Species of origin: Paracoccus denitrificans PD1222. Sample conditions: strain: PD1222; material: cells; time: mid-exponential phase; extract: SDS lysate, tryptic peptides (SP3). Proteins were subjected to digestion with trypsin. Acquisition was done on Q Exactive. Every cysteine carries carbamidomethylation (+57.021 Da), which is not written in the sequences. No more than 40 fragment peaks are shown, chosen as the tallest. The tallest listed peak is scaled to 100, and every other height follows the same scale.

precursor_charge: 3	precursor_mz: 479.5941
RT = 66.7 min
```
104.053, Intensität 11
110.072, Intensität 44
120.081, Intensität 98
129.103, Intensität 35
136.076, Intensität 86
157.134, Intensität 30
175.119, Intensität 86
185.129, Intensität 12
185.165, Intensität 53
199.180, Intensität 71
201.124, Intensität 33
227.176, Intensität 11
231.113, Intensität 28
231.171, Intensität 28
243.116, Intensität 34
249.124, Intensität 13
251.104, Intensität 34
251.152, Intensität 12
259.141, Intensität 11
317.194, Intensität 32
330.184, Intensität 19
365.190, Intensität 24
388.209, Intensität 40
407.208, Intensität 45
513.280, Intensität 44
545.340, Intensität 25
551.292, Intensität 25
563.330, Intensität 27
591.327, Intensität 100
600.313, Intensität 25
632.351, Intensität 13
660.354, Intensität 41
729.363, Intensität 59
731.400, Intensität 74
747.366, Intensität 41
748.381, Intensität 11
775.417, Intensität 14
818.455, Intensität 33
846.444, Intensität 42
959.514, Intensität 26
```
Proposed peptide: RVEGAFSVIAMTR, 99%
PTMs: none
Molecular formula: C62H105N19O18S
Mass error: -0.1 ppm
Bonds covered: 7 of 12
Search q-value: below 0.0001
Protein match: Amidophosphoribosyltransferase (purF, A1B911)
Location: 175-187
Taxon: Paracoccus denitrificans
Residues whose order the peaks leave open: R1-A5, M11-T12
Annotation: 104.053 [immonium M], 120.081 [immonium F], 157.134 [IA-CO internal], 175.119 [y1], 185.129 [IA internal], 231.113 [y4-NH3++], 259.141 [y2-NH3], 365.190 [b7-H2O++], 407.208 [y3], 513.280 [b5], 591.327 [y5], 632.351 [a6], 660.354 [b6], 729.363 [b7-H2O], 747.366 [b7], 818.455 [a8], 846.444 [b8], 959.514 [b9]